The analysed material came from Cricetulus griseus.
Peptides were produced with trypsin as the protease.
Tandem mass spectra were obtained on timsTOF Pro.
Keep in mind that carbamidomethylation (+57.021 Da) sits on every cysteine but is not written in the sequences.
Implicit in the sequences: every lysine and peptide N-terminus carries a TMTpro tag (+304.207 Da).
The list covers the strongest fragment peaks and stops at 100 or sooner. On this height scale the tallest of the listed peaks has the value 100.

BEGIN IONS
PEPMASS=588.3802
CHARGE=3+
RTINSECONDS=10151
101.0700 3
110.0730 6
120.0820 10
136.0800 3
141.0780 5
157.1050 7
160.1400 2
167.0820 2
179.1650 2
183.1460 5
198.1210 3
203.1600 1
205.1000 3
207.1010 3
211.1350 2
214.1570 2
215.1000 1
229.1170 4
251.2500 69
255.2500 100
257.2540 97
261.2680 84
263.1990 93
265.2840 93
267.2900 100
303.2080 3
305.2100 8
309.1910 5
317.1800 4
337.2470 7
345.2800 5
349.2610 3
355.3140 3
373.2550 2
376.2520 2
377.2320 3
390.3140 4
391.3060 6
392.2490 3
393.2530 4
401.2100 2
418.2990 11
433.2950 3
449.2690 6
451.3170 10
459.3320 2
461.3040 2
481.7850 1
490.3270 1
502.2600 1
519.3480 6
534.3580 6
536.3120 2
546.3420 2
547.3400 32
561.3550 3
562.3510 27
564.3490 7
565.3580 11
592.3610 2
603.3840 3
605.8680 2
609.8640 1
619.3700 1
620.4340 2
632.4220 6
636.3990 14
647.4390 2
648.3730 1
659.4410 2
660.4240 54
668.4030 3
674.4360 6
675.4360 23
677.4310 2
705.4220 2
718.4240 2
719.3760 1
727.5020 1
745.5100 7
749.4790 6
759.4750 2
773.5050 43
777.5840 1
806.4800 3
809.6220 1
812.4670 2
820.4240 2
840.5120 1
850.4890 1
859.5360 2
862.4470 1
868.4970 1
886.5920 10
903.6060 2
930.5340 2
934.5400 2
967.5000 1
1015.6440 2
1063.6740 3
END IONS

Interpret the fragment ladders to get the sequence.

The precursor sits at m/z 588.3802 with charge 3+, so the neutral mass is 1762.119 Da.

y ions read from the C-terminal end; the starting point is water plus a proton (19.018):
y1 451.3170: +432.2992 = K(+304.21)
y2 565.3580: +114.0410 = N
y3 636.3990: +71.0410 = A
y4 749.4790: +113.0800 = L/I
Difference between MH+ and the last y ion: 1013.65 = a gap of unknown composition

b ladder as read from the N-terminus, with a proton (1.007) as the base:
b1 418.2990: +417.2917 = L/I with the terminal +304.21
b2 547.3400: +129.0410 = E
b3 660.4240: +113.0840 = L/I
b4 773.5050: +113.0810 = L/I
b5 886.5920: +113.0870 = L/I

Between the cleavages of b 886.5920 and y 749.4790, by the precursor mass: 128.06 = Q

The match is LELLLQIANK (calculated mass 1762.121 Da). These steps cannot tell L from I.

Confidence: confident, 99%
Peak annotations: {"101.0700": "Imm-Q", "418.2990": "b1", "451.3170": "y1", "519.3480": "a2", "547.3400": "b2", "565.3580": "y2", "619.3700": "y3-NH3", "632.4220": "a3", "636.3990": "y3", "660.4240": "b3", "745.5100": "a4", "749.4790": "y4", "773.5050": "b4", "886.5920": "b5"}